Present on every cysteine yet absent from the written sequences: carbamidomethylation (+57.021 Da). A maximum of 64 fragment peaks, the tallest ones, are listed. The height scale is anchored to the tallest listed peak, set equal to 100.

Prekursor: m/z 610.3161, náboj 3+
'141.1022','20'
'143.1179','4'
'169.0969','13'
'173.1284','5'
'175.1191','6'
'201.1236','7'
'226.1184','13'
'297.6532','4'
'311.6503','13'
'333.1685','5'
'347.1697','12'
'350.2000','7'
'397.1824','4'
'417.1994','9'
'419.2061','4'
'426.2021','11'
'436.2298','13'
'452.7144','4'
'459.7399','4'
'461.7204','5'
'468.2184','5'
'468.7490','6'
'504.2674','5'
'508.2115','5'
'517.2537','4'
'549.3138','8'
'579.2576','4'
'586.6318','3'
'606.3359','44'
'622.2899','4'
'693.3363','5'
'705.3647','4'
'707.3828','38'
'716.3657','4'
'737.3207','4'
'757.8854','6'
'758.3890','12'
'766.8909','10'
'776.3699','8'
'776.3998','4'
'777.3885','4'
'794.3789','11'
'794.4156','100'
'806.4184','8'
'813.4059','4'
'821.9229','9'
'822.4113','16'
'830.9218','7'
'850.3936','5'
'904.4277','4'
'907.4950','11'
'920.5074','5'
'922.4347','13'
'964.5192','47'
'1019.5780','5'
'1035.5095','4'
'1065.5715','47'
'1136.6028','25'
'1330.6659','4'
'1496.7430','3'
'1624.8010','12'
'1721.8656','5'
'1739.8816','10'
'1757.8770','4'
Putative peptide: APQTTGHATGISTGINFR
Conf.: confident, 99%
Also possible: none close
Formula: C78H125N25O26 | Calculated monoisotopic mass: 1827.9228 Da | Mass error: +2.0 ppm | Backbone bonds with an ion: 15 of 17 | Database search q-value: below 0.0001 | From protein: Uncharacterized protein (SMACR_01472, A0A8S8ZQB1) | Location: 35-52 | Order not fixed by the main ion series: G6-H7, N16-F17
Explained peaks:
| m/z | ion |
|---|---|
| 175.1191 | y1 |
| 436.2298 | y3 |
| 549.3138 | y4 |
| 606.3359 | y5 |
| 707.3828 | y6 |
| 794.4156 | y7 |
| 907.4950 | y8 |
| 964.5192 | y9 |
| 1065.5715 | y10 |
| 1136.6028 | y11 |
| 1330.6659 | y13 |
| 716.3657 | y14++ |
| 766.8909 | y15++ |
| 830.9218 | y16++ |
| 1757.8770 | y17 |
| 586.6318 | y17+++ |
| 169.0969 | b2 |
| 693.3363 | b7 |
| 347.1697 | b7++ |
| 922.4347 | b10 |
| 461.7204 | b10++ |
| 1035.5095 | b11 |
| 419.2061 | y3-NH3 |
| 776.3998 | y7-H2O |
| 777.3885 | y7-NH3 |
| 757.8854 | y15-H2O++ |
| 758.3890 | y15-NH3++ |
| 821.9229 | y16-H2O++ |
| 822.4113 | y16-NH3++ |
| 1739.8816 | y17-H2O |
| 904.4277 | b10-H2O |
| 452.7144 | b10-H2O++ |
| 141.1022 | a2 |
| 173.1284 | int IS-CO |
| 201.1236 | int IS |
| 226.1184 | int PQ |
| 397.1824 | int TTGH |
| 622.2899 | int PQTTGH |

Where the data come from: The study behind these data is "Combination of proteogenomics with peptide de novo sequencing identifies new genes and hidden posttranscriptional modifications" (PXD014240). Species sampled: Sordaria macrospora. Conditions of this sample: strain: R19027 (wild type); genotype: wild type; genome: PRJNA391581; material: mycelium; time: 7 days; medium: BMM liquid medium; method: trypsin digestion, pH 8. Cleavage enzyme: trypsin.